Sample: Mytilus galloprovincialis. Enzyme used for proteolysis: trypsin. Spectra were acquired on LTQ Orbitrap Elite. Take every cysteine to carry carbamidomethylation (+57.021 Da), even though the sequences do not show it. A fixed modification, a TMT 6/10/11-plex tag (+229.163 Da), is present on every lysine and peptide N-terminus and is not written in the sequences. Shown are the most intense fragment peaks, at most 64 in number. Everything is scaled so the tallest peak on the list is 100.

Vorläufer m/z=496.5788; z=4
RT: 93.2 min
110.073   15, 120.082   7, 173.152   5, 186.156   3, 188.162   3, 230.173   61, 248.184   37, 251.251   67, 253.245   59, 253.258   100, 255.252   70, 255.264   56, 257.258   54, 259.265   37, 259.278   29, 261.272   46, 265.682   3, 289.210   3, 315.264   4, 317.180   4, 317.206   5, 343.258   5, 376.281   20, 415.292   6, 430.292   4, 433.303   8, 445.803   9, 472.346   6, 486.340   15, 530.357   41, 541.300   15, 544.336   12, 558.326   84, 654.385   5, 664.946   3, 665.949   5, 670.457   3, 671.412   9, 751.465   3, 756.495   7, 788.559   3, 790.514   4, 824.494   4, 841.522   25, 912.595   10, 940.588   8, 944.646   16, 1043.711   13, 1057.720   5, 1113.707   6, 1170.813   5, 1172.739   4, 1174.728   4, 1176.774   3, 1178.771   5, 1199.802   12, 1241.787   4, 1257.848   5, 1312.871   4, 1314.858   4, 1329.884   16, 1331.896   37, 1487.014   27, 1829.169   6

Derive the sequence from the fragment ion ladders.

Precursor at m/z 496.5788 and 4+, hence neutral mass 1982.286 Da.

y ladder, starting at 19.018 for water plus a proton, read from the C-terminus:
y1 376.281: +357.263 = K(+229.16)
y2 433.303: +57.022 = G
y3 530.357: +97.054 = P
y5 944.646: +414.289 = a gap that may be G + K(+229.16) (this step gives no order)
y6 1043.711: +99.065 = V
y 1199.802: +156.091 = a gap that may be R, or G + V (this step gives no order)
Intact peptide (MH+) less the final y ion: 783.49 = a gap, left open

b series, read from the N-terminus, starting from a proton (1.007):
b 558.326: +557.319 = a gap, left open
b 671.412: +113.086 = L/I
b 841.522: +170.110 = a gap that may be A + V, or G + L/I (this step gives no order)
b 940.588: +99.066 = V

Given the precursor mass, the b ion at 671.412 and the y ion at 1199.802 break bonds that are 113.09 apart: L/I
Given the precursor mass, the b ion at 841.522 and the y ion at 1199.802 break bonds that are 57.02 apart: G

What the steps support is [557.319 Da]LLGVV[414.289 Da]PGK; they leave the rest open. Leu and Ile weigh the same, so both are written L.

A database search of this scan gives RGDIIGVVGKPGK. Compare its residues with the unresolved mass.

[+229.1629]-RGD weighs 557.312, for the gap of 557.319.
GK[+229.1629] weighs 414.279, for the gap of 414.289.
Peptide mass: 1982.261 Da (calculated).

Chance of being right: 90%
Marked peaks:
- 230.173: tag ion
- 265.682: y3^2
- 376.281: y1
- 415.292: y2-18
- 433.303: y2
- 530.357: y3
- 541.300: b3-17
- 558.326: b3
- 654.385: b4-17
- 671.412: b4
- 790.514: y12-18^2
- 824.494: b6-17
- 841.522: b6
- 912.595: a7
- 940.588: b7
- 944.646: y5
- 1043.711: y6
- 1199.802: y8